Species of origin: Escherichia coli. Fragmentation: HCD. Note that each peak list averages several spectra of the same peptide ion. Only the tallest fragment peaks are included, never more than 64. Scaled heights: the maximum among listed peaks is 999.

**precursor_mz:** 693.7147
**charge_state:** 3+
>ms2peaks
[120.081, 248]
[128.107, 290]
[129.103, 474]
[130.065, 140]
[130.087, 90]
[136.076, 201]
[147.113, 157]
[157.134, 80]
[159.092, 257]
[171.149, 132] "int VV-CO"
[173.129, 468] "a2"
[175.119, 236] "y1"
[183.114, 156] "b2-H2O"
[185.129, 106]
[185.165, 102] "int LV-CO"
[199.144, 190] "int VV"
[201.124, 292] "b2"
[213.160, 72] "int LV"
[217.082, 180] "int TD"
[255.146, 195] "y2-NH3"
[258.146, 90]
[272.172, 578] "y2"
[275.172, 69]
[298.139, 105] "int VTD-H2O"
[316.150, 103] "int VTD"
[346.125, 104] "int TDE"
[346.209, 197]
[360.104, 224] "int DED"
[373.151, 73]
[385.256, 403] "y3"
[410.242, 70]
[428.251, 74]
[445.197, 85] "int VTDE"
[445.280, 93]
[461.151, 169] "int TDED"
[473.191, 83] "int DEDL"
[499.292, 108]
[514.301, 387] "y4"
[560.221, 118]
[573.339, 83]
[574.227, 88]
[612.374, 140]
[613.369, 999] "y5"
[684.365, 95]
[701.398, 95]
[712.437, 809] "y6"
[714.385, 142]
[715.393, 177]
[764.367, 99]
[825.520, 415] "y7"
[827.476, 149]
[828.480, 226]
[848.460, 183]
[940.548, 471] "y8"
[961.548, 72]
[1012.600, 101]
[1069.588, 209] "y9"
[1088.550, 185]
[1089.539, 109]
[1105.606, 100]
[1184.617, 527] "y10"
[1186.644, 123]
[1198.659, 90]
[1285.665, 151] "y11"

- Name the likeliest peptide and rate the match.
  1. LSCQAR[Dimethyl:2H(6)13C(2)]VTDEDLVVEIPR 99%

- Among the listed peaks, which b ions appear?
  b2.